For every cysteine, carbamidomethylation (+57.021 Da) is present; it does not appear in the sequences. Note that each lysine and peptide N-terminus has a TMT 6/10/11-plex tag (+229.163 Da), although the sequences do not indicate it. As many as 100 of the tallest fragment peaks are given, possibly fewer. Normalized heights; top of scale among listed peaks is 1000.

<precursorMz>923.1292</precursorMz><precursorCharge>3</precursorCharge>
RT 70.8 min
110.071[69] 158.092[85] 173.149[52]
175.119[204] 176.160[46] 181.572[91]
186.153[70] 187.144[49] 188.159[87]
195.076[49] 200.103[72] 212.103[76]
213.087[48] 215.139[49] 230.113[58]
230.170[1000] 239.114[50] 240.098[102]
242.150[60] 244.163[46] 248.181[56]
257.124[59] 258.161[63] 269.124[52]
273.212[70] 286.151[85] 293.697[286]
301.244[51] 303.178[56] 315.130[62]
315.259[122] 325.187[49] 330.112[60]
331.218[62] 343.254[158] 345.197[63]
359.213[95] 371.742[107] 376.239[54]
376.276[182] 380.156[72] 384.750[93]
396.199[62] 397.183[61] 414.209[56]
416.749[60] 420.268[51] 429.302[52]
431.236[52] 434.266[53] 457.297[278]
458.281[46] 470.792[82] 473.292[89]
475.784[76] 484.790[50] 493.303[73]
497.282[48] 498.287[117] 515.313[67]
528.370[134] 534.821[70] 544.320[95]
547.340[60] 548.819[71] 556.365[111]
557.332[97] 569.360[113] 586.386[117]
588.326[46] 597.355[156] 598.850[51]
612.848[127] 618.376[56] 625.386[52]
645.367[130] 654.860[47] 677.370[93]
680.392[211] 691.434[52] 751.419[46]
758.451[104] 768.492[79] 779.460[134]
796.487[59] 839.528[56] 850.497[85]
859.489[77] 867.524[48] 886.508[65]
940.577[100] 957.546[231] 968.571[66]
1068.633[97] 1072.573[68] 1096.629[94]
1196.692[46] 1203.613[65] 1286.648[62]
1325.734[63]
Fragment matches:
mz,ion
175.12,y1+
303.18,y2+
431.24,y3+
544.32,y4+
645.37,y5+
758.45,y6+
886.51,y7+
957.55,y8+
1072.57,y9+
1203.61,y10+
359.21,b1+
515.31,b2+
258.16,b2++
158.09,y1-NH3+
286.15,y2-NH3+
414.21,y3-NH3+
1286.65,y11-CH4SO+
498.29,b2-NH3+
597.36,b3-NH3+
796.49,b5-CH4SO+
867.52,b6-CH4SO+
968.57,b7-CH4SO+
1096.63,b8-CH4SO+
331.22,a1+
586.39,a3+
315.13,int. DAQ
230.17,whole tag
Assignment: ERVM[Oxidation]VATQQEM[Oxidation]MDAQLTLQQR - likely, 80% / ERVMVATQQEM[Oxidation]M[Oxidation]DAQLTLQQR - unlikely, 10% / ERVM[Oxidation]VATQQEMM[Oxidation]DAQLTLQQR - unlikely, 5%
Same sequence; the site is what is uncertain.
Measured neutral mass: 2766.366 Da

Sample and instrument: Sampled organism(s): Mus musculus. Sample details: strain: C57BL/6J background; material: hippocampus; time: postnatal day 20; extract: total proteome (phospho-enrichment flow-through), high-pH reversed-phase fraction; tmt mix: 5 control and 5 Ndr1/2 double knockout hippocampi; fraction: high-pH fraction 4. The peptides come from proteins digested with trypsin. Acquired on Orbitrap Eclipse with HCD.